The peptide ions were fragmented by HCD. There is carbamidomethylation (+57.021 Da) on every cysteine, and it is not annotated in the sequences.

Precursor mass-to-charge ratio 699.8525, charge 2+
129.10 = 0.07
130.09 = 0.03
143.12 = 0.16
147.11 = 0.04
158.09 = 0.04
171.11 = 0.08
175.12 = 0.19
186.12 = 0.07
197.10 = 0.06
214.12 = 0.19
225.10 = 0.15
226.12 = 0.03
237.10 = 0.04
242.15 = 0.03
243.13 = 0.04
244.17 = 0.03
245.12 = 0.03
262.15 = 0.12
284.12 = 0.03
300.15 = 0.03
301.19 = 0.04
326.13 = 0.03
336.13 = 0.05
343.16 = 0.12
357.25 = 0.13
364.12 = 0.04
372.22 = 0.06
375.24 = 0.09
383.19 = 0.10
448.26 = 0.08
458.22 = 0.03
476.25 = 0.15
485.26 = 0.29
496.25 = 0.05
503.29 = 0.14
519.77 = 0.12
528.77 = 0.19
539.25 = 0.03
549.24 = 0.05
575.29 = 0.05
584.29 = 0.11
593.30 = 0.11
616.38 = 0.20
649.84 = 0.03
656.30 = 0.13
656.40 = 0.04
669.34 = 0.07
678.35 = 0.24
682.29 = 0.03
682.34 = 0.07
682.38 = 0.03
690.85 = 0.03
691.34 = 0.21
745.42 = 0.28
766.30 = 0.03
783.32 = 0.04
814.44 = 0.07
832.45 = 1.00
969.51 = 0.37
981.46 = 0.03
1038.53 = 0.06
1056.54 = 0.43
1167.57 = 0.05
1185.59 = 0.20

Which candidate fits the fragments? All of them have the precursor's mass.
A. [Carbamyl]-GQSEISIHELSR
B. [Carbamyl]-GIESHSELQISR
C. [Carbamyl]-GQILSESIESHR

B, peptide [Carbamyl]-GIESHSELQISR. In terms of matched b and y ions, the counts are 4 for A, 17 for B and 2 for C.

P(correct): 99%
Identified fragments: 832.45 [y7], 1056.54 [y9], 969.51 [y8], 485.26 [y8(2+)], 745.42 [y6], 691.34 [parent-NH3(2+)], 616.38 [y5], 1185.59 [y10], 528.77 [y9(2+)], 175.12 [y1], 214.12 [b2], 476.25 [y8-H2O(2+)], 225.10 [internal SH], 503.29 [y4], 262.15 [y2], 343.16 [b3], 519.77 [y9-H2O(2+)], 593.30 [y10(2+)], 584.29 [y10-H2O(2+)], 375.24 [y3], 186.12 [a2], 814.44 [y7-H2O], 1038.53 [y9-H2O], 197.10 [internal SH-CO], 549.24 [b5-H2O], 1167.57 [y10-H2O], 158.09 [y1-NH3], 243.13 [internal IE], 783.32 [b7], 649.84 [y11(2+)], 242.15 [internal LQ], 690.85 [parent-H2O(2+)], 245.12 [y2-NH3], 458.22 [internal SELQ]